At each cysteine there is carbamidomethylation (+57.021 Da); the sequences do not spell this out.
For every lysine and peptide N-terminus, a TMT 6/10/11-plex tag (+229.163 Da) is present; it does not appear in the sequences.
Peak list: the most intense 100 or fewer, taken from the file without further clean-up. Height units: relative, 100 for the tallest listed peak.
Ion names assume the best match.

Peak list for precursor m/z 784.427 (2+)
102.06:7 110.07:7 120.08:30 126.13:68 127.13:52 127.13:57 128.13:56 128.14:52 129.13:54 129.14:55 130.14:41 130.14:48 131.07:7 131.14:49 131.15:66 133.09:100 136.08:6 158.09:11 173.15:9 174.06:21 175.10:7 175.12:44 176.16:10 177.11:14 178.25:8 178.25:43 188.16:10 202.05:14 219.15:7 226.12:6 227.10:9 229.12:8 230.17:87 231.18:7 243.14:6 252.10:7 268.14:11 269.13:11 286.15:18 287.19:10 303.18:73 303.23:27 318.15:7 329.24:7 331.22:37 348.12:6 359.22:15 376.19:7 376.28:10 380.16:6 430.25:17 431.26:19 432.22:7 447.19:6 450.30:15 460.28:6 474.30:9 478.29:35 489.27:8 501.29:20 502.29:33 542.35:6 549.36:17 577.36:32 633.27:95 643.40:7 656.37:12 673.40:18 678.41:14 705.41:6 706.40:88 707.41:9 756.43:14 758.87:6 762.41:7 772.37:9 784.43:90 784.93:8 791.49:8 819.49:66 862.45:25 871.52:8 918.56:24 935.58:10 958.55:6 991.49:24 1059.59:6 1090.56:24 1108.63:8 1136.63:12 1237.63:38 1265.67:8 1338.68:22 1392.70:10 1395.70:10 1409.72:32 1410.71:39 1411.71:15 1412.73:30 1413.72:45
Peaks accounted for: 175.12 is y1 | 303.18 is y2 | 432.22 is y3 | 862.45 is y6 | 991.49 is y7 | 1090.56 is y8 | 1237.63 is y9 | 331.22 is b1 | 478.29 is b2 | 577.36 is b3 | 706.40 is b4 | 819.49 is b5 | 918.56 is b6 | 1136.63 is b7 | 1265.67 is b8 | 158.09 is y1-NH3 | 286.15 is y2-NH3 | 633.27 is y4-NH3 | 460.28 is b2-H2O | 303.23 is a1 | 450.30 is a2 | 549.36 is a3 | 678.41 is a4 | 791.49 is a5 | 1108.63 is a7 | 784.43 is precursor(2+) | 229.12 is int VE | 243.14 is int EL | 318.15 is int VW[Dioxidation] | 348.12 is int W[Dioxidation]E | 376.19 is int FVE | 447.19 is int VW[Dioxidation]E | 489.27 is int FVEL | 102.06 is immonium E | 120.08 is immonium F | 230.17 is whole tag | 126.13 is tag reporter | 127.13 is tag reporter | 127.13 is tag reporter | 128.13 is tag reporter | 128.14 is tag reporter | 129.13 is tag reporter | 129.14 is tag reporter | 130.14 is tag reporter | 130.14 is tag reporter | 131.14 is tag reporter | 131.15 is tag reporter | 231.18 is whole tag 13C | 707.41 is b4 13C | 784.93 is precursor(2+) 13C
First choice: TFVELVW[Dioxidation]EQR
Certainty: strong, 90%
Calculated monoisotopic mass: 1566.8245 Da
Bonds covered: 9 of 9
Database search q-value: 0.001
Protein: Cysteine-rich domain-containing protein (Dhaf_2911, B8FYL1)
Species: Desulfitobacterium hafniense
Residues whose order the peaks leave open: none

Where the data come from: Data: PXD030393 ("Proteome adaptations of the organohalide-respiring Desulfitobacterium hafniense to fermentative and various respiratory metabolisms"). The sample derives from Desulfitobacterium hafniense DCB-2. Sample conditions: strain: DCB-2; material: cells; extract: OFF-Gel peptide fraction; fraction: 02. The proteins had been digested by trypsin. The fragmentation method was HCD, and the measurements were made on Orbitrap Fusion Lumos.